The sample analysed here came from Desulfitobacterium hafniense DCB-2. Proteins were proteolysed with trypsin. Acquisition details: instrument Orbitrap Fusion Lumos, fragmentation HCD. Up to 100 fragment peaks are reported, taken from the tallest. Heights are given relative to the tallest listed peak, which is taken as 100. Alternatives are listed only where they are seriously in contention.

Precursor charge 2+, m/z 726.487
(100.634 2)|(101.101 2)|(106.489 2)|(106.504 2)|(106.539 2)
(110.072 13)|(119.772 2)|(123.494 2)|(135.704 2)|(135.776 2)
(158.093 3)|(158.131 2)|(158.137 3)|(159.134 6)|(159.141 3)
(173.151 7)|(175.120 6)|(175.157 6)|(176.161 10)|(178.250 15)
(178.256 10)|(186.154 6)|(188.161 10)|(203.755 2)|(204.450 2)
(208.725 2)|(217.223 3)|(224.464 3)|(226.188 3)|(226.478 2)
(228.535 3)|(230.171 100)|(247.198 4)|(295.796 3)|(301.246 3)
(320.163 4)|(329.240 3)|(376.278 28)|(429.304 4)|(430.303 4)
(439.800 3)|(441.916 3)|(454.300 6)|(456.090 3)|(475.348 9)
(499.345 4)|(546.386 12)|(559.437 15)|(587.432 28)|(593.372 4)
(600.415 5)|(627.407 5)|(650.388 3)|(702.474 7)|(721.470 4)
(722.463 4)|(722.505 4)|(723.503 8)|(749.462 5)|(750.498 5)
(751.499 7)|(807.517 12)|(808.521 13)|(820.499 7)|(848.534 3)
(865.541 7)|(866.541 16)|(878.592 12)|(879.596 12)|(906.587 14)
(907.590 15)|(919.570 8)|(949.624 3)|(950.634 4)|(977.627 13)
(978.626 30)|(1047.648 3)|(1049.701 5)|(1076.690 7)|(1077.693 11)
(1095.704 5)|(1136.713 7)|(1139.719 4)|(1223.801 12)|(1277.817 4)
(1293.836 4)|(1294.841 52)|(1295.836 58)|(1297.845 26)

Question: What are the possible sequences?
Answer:
1. [+229.1629]-K[+229.1629]YGVAVK[+229.1629] [0.99]

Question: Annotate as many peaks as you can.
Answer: 230.171: cleaved tag, 587.432: b1, 376.278: y1, 907.590: b4 iso1, 559.437: a1, 906.587: b4, 977.627: b5, 546.386: y3, 879.596: a4 iso1, 807.517: b3, 878.592: a4, 475.348: y2, 865.541: y6, 702.474: y5, 1076.690: b6, 750.498: b2, 722.505: a2, 320.163: YGV internal, 949.624: a5